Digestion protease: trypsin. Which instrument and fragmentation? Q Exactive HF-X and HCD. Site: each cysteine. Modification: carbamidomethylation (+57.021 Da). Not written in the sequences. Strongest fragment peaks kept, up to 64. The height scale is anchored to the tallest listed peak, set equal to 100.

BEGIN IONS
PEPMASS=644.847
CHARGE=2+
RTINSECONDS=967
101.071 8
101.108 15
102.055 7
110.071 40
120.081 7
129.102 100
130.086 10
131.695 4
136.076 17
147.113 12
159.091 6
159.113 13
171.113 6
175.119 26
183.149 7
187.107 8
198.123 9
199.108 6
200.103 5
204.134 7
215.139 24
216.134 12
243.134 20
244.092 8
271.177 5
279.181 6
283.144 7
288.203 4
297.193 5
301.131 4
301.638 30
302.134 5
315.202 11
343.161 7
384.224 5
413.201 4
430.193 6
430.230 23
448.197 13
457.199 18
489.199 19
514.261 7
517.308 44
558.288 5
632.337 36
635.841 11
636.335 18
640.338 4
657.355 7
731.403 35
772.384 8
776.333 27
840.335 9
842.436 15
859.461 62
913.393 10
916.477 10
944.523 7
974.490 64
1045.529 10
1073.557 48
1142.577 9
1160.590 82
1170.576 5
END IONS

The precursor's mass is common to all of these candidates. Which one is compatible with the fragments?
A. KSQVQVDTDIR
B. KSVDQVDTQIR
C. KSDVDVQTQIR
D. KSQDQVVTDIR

B, namely KSVDQVDTQIR. In terms of matched b and y ions, the counts are 5 for A, 15 for B, 9 for C and 5 for D.

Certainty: almost certain
Fragment ions: 1160.590 is y10+ | 974.490 is y8+ | 859.461 is y7+ | 1073.557 is y9+ | 517.308 is y4+ | 632.337 is y5+ | 731.403 is y6+ | 175.119 is y1+ | 430.230 is b4+ | 636.335 is parent-NH3++ | 101.108 is a1+ | 842.436 is y7-NH3+ | 159.113 is int SV-CO | 216.134 is b2+ | 635.841 is parent-H2O++ | 315.202 is b3+ | 1142.577 is y10-H2O+ | 198.123 is b2-H2O+ | 187.107 is int SV | 101.071 is Q immonium | 244.092 is int DQ | 772.384 is b7+ | 657.355 is b6+ | 343.161 is int VDQ | 430.193 is int SVDQ | 199.108 is b2-NH3+ | 558.288 is b5+ | 271.177 is y2-NH3+ | 297.193 is b3-H2O+ | 302.134 is int SVD | 413.201 is b4-NH3+ | 288.203 is y2+